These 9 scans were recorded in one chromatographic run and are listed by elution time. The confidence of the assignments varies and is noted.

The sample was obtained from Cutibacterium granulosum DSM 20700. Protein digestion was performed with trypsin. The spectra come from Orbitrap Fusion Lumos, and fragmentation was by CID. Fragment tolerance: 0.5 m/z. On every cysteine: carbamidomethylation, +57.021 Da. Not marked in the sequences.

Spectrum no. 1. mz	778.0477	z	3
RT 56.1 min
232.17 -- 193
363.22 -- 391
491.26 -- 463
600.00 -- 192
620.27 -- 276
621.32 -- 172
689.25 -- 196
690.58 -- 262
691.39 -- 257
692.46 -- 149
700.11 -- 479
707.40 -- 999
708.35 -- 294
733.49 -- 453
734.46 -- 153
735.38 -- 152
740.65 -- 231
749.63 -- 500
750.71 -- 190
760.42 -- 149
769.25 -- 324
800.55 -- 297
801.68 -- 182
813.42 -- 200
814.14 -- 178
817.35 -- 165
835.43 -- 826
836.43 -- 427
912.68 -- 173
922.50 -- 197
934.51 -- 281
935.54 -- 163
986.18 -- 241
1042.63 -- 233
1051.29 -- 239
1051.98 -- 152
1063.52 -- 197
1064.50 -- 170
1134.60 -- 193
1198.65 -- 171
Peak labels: 232.17 y2; 363.22 y3; 491.26 y4; 600.00 b11 2+; 620.27 y5; 689.25 y6-H2O; 700.11 b13 2+; 707.40 y6; 708.35 y6 13C; 740.65 b14-H2O 2+; 749.63 b14 2+; 813.42 b15 2+; 817.35 y7-H2O; 835.43 y7; 836.43 y7 13C; 912.68 b17-H2O 2+ or y16-NH3 2+; 922.50 b9; 934.51 y8; 935.54 y8 13C; 1051.29 b19 2+; 1063.52 y9; 1134.60 y10; 1198.65 b11
Ranked matches: {"GVHVVTVN[Deamidated]DYLAEVQSEQMGR": "90%"}

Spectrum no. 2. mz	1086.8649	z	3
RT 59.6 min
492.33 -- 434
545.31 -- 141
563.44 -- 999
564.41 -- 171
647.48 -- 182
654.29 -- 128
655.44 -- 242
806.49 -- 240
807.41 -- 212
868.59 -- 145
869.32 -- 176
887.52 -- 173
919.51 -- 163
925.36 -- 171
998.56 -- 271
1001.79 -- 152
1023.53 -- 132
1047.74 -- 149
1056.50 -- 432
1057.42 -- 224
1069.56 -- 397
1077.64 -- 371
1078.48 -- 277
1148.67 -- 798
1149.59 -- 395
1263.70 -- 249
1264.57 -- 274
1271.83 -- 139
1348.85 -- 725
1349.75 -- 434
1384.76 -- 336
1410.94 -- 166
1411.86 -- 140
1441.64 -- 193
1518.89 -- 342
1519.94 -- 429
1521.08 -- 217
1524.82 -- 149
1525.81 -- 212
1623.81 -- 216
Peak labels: 492.33 b5; 545.31 b6-H2O; 563.44 b6; 564.41 b6 13C; 806.49 y8; 919.51 y9; 925.36 b18 2+; 998.56 b19 2+; 1047.74 y20 2+; 1056.50 b20 2+; 1077.64 y11; 1078.48 y11 13C; 1148.67 y12; 1149.59 y12 13C; 1263.70 y13; 1271.83 y24 2+; 1348.85 y26 2+; 1410.94 y14; 1411.86 y14 13C; 1524.82 y15; 1623.81 y16
Ranked matches: {"LGAHLAPGTTVM[Oxidation]HEGFVNFN[Deamidated]AGTLGASMVEGR": "80%", "LGAHLAPGTTVM[Oxidation]HEGFVN[Deamidated]FNAGTLGASMVEGR": "5%"}
The doubt is over which residue is modified.

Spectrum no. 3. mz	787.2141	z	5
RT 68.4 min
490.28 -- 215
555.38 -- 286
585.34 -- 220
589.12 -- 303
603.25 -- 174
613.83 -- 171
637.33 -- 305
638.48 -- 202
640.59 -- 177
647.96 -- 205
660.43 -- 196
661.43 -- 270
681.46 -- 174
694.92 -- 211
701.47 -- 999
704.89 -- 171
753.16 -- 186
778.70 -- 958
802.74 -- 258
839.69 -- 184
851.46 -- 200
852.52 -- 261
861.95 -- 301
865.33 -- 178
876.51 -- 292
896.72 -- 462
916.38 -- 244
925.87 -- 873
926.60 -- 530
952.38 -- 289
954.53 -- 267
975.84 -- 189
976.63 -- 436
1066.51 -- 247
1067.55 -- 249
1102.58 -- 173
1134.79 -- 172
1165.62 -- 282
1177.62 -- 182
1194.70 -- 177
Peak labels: 694.92 y20 3+; 753.16 b16 2+; 802.74 b17 2+; 839.69 y16 2+; 865.33 b10 or y25-H2O 3+; 925.87 b19 2+; 952.38 b11; 975.84 y19 2+; 1134.79 b35 3+
Ranked matches: {"APAIATGLAVSRPDLAVFVMTGDGDALSIGGNHLIHAM[Oxidation]R via the M+1 peak": "75%", "APAIATGLAVSRPDLAVFVMTGDGDALSIGGN[Deamidated]HLIHAM[Oxidation]R": "10%"}
Deamidation and a 13C precursor both add about 1 Da.

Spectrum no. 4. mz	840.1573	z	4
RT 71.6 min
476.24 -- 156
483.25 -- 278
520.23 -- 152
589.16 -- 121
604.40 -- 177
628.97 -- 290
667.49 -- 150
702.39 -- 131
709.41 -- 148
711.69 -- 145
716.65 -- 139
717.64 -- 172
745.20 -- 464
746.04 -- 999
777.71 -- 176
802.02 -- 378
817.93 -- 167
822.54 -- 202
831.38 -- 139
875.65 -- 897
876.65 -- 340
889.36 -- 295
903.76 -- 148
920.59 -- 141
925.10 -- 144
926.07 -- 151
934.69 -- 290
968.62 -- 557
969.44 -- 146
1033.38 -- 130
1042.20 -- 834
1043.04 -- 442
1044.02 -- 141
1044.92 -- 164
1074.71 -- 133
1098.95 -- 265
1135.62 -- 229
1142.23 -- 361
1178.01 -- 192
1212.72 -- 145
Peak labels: 711.69 b14 2+; 802.02 y14 2+; 875.65 y15 2+; 925.10 y16 2+; 934.69 b18 2+; 968.62 y17 2+; 1042.20 y18 2+; 1074.71 b11; 1142.23 y20 2+; 1178.01 y21 2+
Ranked matches: {"AGVPHQINN[Deamidated]AASLFSVFLGCEQPVHDYEGAK via the M+1 peak": "85%"}

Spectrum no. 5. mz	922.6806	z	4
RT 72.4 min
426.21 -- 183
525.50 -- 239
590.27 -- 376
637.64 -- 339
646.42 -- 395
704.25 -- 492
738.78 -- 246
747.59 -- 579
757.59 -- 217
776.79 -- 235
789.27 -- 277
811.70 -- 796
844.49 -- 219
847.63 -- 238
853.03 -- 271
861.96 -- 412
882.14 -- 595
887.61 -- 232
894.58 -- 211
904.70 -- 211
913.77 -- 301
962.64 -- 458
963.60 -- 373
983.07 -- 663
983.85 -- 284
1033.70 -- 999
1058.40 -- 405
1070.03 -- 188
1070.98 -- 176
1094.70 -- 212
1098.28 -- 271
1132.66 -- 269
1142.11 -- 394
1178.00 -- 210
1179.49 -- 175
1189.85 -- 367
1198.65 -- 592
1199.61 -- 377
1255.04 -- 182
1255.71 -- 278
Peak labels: 525.50 b10 2+; 646.42 b12 2+; 704.25 b13 2+ or b21 3+; 747.59 b14 2+; 811.70 b16 2+; 847.63 y7; 853.03 b17-H2O 2+; 861.96 b17 2+; 882.14 y15 2+; 962.64 y8; 983.07 y17 2+; 1033.70 y18 2+; 1198.65 y22 2+; 1255.04 y23 2+
Ranked matches: {"GMHTHSGLLDELDSGATMADAQQQVMDYITSHVK via the M+1 peak": "90%"}

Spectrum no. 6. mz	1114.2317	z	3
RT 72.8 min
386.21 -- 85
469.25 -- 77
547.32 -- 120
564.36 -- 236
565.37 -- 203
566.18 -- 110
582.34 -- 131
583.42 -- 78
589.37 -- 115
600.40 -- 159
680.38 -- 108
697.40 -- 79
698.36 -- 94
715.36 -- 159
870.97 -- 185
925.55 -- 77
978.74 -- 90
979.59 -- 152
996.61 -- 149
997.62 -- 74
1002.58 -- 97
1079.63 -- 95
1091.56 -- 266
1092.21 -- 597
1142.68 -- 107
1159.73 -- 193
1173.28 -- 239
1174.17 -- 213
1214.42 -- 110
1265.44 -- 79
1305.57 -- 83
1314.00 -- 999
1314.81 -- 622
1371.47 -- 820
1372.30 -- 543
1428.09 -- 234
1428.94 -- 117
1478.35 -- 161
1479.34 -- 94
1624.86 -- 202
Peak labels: 386.21 b4; 469.25 b5-H2O; 582.34 b6-H2O; 589.37 y6; 600.40 b6; 697.40 b7-H2O; 698.36 b7-NH3; 715.36 b7; 925.55 b9; 979.59 b10-NH3; 996.61 b10; 997.62 b10 13C; 1091.56 y22 2+; 1142.68 b11-NH3; 1159.73 b11; 1173.28 y23 2+; 1265.44 y25 2+; 1314.00 y26 2+; 1371.47 y27 2+; 1428.09 y28 2+; 1478.35 y29 2+; 1624.86 y17
Ranked matches: {"GNLTTIDPLAYPDMVN[Deamidated]AVTHAAGVITDSGGLQK": "65%"}

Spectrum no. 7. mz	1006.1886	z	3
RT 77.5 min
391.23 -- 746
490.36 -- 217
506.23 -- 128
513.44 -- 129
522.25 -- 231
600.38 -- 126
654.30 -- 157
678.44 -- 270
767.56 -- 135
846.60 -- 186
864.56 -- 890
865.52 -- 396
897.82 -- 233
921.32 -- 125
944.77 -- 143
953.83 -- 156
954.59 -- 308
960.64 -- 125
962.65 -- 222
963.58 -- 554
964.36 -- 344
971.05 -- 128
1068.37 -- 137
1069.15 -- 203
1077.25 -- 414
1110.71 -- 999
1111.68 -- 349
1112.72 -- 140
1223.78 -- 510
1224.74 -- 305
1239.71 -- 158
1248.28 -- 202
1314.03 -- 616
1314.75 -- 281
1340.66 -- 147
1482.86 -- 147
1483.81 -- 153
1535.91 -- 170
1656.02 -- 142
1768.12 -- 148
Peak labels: 391.23 y3; 490.36 y4; 522.25 b5; 678.44 y6; 846.60 b9-H2O or y8-H2O; 864.56 y8 or b9; 897.82 b17 2+; 953.83 b18 2+; 963.58 y9; 1068.37 b20-H2O 2+ or y19-H2O 2+; 1077.25 y19 2+ or b20 2+; 1110.71 y10; 1111.68 y10 13C; 1223.78 y11; 1224.74 y11 13C; 1248.28 y23 2+; 1314.03 b25 2+; 1482.86 b14; 1483.81 b14 13C
Ranked matches: {"GHDVIPSASLLYNDPTLLFVN[Deamidated]AGMVPFK": "85%"}

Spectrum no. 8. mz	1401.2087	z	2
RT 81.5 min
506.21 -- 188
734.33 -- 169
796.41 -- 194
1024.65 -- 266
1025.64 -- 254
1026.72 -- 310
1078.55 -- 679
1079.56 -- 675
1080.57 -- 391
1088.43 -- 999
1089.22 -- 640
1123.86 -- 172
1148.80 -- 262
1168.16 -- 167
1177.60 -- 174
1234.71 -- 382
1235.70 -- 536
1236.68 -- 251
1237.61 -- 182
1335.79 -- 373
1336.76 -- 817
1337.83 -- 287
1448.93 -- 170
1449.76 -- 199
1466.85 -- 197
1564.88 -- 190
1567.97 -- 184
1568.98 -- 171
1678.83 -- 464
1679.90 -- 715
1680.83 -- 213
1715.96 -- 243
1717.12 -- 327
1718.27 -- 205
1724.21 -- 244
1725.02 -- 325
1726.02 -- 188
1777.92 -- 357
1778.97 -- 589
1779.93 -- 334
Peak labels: 506.21 y4; 734.33 y6; 796.41 b8; 1024.65 b10; 1078.55 y9; 1123.86 b11; 1177.60 y10; 1234.71 y11; 1335.79 y12; 1336.76 b13-NH3; 1337.83 b13-NH3 13C; 1448.93 y13 or b14-H2O; 1449.76 b14-NH3; 1466.85 b14; 1567.97 b15; 1568.98 b15 13C; 1678.83 y15; 1777.92 y16
Ranked matches: {"AQILADLADIVN[Deamidated]DITGVEQSEVTEEK": "45%"}

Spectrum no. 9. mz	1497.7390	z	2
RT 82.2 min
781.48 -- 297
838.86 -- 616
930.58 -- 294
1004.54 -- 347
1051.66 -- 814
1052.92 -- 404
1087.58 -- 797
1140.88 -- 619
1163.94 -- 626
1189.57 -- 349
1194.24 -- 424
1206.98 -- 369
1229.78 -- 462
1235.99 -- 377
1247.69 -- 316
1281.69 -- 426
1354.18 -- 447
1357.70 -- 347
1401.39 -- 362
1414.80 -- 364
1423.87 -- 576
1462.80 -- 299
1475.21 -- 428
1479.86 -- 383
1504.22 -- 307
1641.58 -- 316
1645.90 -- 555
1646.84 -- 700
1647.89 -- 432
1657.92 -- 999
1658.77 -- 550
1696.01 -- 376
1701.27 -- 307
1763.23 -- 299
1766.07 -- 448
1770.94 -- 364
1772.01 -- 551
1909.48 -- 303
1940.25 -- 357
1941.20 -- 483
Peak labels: 1087.58 y9; 1229.78 y11; 1357.70 y12; 1766.07 b17; 1772.01 y16
Ranked matches: {"ESLLIDTPIAGILGDQ[Deamidated]QAATFGQACFEK": "20%", "ESLLIDTPIAGILGDQQAATFGQACFEK via the M+1 peak": "15%"}
Deamidation and a 13C precursor both add about 1 Da.